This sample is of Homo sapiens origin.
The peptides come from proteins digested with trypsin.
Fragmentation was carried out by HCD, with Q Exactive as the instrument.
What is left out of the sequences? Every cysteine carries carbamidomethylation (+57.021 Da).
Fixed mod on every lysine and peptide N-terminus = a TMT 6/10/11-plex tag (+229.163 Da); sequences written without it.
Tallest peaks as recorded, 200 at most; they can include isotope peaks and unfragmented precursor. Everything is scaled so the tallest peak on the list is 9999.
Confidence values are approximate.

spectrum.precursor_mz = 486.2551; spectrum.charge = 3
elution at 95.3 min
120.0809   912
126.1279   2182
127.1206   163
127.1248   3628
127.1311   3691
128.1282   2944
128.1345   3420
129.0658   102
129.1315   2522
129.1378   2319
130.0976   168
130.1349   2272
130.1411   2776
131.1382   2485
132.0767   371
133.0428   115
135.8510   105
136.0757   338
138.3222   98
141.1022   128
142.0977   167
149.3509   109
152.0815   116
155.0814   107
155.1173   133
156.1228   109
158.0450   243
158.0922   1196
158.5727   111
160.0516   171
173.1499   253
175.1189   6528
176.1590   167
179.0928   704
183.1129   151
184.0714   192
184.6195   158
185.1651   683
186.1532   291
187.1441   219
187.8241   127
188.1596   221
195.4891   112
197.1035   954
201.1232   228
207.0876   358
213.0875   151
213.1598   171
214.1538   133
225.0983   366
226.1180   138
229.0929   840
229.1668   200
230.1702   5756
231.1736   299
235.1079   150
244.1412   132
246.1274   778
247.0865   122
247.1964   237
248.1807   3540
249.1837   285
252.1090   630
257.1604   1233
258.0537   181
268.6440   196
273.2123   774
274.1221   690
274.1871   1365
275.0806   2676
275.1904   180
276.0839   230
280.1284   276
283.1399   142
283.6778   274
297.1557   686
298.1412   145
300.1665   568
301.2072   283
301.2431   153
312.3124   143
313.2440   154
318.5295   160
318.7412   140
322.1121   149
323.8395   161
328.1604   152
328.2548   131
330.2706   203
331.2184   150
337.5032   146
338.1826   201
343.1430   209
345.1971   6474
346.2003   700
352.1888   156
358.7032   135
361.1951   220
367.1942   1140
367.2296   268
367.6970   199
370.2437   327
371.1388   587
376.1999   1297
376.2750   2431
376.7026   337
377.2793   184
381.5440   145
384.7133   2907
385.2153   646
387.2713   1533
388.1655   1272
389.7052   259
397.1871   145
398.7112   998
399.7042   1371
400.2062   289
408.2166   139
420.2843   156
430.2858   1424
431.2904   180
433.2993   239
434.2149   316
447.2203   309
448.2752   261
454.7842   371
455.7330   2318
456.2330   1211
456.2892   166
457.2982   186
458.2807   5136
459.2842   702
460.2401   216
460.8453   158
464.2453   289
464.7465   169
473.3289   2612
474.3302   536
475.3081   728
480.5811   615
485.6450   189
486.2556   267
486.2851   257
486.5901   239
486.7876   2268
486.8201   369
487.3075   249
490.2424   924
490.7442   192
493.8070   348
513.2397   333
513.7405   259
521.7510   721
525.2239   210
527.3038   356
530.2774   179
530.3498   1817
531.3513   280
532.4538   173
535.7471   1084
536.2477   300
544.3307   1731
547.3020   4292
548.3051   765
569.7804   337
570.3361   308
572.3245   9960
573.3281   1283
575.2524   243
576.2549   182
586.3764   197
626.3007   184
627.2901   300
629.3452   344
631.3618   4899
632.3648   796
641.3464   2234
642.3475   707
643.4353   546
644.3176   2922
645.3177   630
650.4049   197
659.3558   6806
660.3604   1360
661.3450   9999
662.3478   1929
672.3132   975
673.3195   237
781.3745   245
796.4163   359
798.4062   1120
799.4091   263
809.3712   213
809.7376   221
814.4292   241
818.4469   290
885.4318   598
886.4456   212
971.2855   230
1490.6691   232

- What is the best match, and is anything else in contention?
  DLNSHNCLVR, 99%

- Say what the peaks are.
  tag reporter (126.1279), tag reporter (127.1206), tag reporter (127.1248), tag reporter (127.1311), tag reporter (128.1282), tag reporter (128.1345), tag reporter (129.1315), tag reporter (129.1378), tag reporter (130.1349), tag reporter (130.1411), tag reporter (131.1382), imm(C(cam)) (133.0428), y1-NH3 (158.0922), y1 (175.1189), internal-LV-CO (185.1651), internal-SH-CO (197.1035), internal-SH-H2O (207.0876), internal-LV (213.1598), internal-SH (225.0983), cleaved tag (230.1702), cleaved tag M+1 (231.1736), internal-CL-CO (246.1274), internal-NC-CO (247.0865), internal-HN (252.1090), y2-NH3 (257.1604), internal-CL (274.1221), y2 (274.1871), internal-NC (275.0806), y2 M+1 (275.1904), internal-NC M+1 (276.0839), b1 (345.1971), b1 M+1 (346.2003), y3-NH3 (370.2437), y3 (387.2713), internal-NCL (388.1655), b5-H2O^2 (389.7052), b5^2 (398.7112), y6^2 (399.7042), y6^2 M+1 (400.2062), a2 (430.2858), a2 M+1 (431.2904), y7-H2O^2 (434.2149), b6-NH3^2 (447.2203), b6^2 (455.7330), b6^2 M+1 (456.2330), b2 (458.2807), b2 M+1 (459.2842), parent-NH3^3 (480.5811), parent^3 (486.2556), parent^3 M+1 (486.5901), internal-HNCL (525.2239), y4-NH3 (530.2774), b7^2 (535.7471), b7^2 M+1 (536.2477), a3 (544.3307), y4 (547.3020), y4 M+1 (548.3051), b3 (572.3245), b3 M+1 (573.3281), a4 (631.3618), a4 M+1 (632.3648), b4-H2O (641.3464), b4-H2O M+1 (642.3475), y5-NH3 (644.3176), y5-NH3 M+1 (645.3177), b4 (659.3558), b4 M+1 (660.3604), y5 (661.3450), y5 M+1 (662.3478), y6-NH3 (781.3745), b5 (796.4163), y6 (798.4062), y6 M+1 (799.4091), y7 (885.4318)

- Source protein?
  LIM domain kinase 1 (LIMK1, P53667), residues 460 to 469.

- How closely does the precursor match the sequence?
  The m/z should be 486.2558 in theory, so the error is -1.4 ppm.

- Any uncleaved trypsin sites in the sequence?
  No, none.

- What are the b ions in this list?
  b1, b2, b3, b4, b5, b6 and b7.